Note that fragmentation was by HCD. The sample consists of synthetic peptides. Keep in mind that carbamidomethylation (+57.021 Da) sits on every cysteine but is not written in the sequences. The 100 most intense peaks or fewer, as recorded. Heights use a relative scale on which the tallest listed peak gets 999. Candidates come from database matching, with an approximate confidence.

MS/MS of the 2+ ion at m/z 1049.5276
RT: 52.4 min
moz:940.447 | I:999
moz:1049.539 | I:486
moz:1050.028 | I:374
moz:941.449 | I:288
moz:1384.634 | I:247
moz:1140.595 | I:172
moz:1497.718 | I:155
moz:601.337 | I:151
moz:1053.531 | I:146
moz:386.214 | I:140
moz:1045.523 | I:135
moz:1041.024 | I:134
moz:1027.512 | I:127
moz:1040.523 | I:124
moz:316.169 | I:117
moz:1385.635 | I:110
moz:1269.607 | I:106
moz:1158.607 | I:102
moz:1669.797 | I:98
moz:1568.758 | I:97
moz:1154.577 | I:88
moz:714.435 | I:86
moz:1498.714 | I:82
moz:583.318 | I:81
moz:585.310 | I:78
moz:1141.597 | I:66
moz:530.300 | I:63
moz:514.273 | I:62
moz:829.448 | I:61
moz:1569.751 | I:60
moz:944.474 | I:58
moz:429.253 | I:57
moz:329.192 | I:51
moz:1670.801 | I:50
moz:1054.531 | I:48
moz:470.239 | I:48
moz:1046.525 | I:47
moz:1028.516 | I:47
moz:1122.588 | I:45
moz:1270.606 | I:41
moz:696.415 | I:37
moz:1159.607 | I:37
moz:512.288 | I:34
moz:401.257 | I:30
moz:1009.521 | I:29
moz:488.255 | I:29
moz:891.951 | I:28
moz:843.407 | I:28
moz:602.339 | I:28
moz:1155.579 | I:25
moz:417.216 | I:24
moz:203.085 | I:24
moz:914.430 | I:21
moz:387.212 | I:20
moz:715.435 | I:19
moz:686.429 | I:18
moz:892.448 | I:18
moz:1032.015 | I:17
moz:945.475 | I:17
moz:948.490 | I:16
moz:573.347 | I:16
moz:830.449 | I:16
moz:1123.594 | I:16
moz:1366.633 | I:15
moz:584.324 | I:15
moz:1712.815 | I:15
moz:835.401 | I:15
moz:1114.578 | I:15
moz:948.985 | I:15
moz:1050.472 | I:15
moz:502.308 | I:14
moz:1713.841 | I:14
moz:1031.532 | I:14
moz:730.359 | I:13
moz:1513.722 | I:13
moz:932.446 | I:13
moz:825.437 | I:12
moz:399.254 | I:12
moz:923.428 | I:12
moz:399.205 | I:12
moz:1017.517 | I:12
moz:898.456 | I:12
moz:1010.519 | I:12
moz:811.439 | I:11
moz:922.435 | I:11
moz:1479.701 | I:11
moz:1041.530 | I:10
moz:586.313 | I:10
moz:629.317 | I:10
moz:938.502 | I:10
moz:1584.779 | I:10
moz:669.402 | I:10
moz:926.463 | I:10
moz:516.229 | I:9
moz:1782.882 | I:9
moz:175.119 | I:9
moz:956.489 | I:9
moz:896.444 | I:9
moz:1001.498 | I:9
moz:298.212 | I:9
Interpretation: MALLTALDDTLPEEAQGPGR (secure, 99%)
Theoretical neutral mass: 2097.0412 Da | Precursor error: -0.3 ppm | Share of listed intensity explained: 75% | Cleavages seen: 15 of 19
Ions assigned: {"175.119": "y(1)+", "203.085": "b(2)+", "298.212": "int ALL", "316.169": "b(3)+", "329.192": "y(3)+", "386.214": "y(4)+", "401.257": "a(4)+", "429.253": "b(4)+", "502.308": "a(5)+", "512.288": "b(5)-H2O+", "514.273": "y(5)+", "530.300": "b(5)+", "585.310": "y(6)+", "586.313": "y(6)+ iso1", "601.337": "b(6)+", "602.339": "b(6)+ iso1", "696.415": "b(7)-H2O+", "811.439": "b(8)-H2O+", "829.448": "b(8)+", "830.449": "b(8)+ iso1", "835.401": "y(16)++", "891.951": "y(17)++", "892.448": "y(17)++ iso1", "922.435": "y(9)-H2O+", "923.428": "y(9)-NH3+", "926.463": "b(9)-H2O+", "940.447": "y(9)+", "941.449": "y(9)+ iso1", "944.474": "b(9)+", "945.475": "b(9)+ iso1", "948.490": "y(18)++", "948.985": "y(18)++ iso1", "1027.512": "b(10)-H2O+", "1028.516": "b(10)-H2O+ iso1", "1040.523": "precursor-H2O++", "1041.024": "precursor-H2O++ iso1", "1041.530": "precursor-H2O++ iso2", "1045.523": "b(10)+", "1046.525": "b(10)+ iso1", "1053.531": "y(10)+", "1054.531": "y(10)+ iso1", "1140.595": "b(11)-H2O+", "1141.597": "b(11)-H2O+ iso1", "1154.577": "y(11)+", "1155.579": "y(11)+ iso1", "1158.607": "b(11)+", "1159.607": "b(11)+ iso1", "1269.607": "y(12)+", "1270.606": "y(12)+ iso1", "1366.633": "y(13)-H2O+", "1384.634": "y(13)+", "1385.635": "y(13)+ iso1", "1479.701": "y(14)-H2O+", "1497.718": "y(14)+", "1498.714": "y(14)+ iso1", "1568.758": "y(15)+", "1569.751": "y(15)+ iso1", "1584.779": "b(15)+", "1669.797": "y(16)+", "1670.801": "y(16)+ iso1", "1782.882": "y(17)+"}